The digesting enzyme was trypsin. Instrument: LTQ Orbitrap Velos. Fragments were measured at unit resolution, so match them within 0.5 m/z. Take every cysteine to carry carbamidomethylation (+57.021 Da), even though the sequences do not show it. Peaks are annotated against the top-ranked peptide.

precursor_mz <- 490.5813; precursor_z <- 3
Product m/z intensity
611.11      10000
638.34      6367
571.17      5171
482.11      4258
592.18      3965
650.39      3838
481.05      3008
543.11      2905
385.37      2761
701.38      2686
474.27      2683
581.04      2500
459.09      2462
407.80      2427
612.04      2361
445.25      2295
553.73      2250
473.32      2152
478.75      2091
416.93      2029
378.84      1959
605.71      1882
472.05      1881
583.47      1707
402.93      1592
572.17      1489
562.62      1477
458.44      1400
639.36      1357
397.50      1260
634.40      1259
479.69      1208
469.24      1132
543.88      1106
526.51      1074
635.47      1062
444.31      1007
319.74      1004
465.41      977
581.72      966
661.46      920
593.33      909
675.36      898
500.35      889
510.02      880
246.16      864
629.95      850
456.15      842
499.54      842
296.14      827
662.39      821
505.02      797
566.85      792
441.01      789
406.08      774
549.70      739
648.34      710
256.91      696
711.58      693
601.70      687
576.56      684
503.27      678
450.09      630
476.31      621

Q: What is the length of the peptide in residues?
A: Residues: 14.

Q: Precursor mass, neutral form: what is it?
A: (m/z − 1.00728) × 3 = 1468.722 Da.

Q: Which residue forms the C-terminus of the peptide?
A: That is lysine (K).

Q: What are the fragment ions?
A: y6 638.34, y7^2 385.37, y12^2 650.39, b7 701.38, b8^2 416.93, b9^2 445.25, b10^2 481.05, y6 13C 639.36

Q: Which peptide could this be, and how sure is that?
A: GLSKEDAMGAYISK [high]

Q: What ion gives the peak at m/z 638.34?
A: You are looking at y6 at m/z 638.34, which corresponds to the last 6 residues (GAYISK), charge 1+.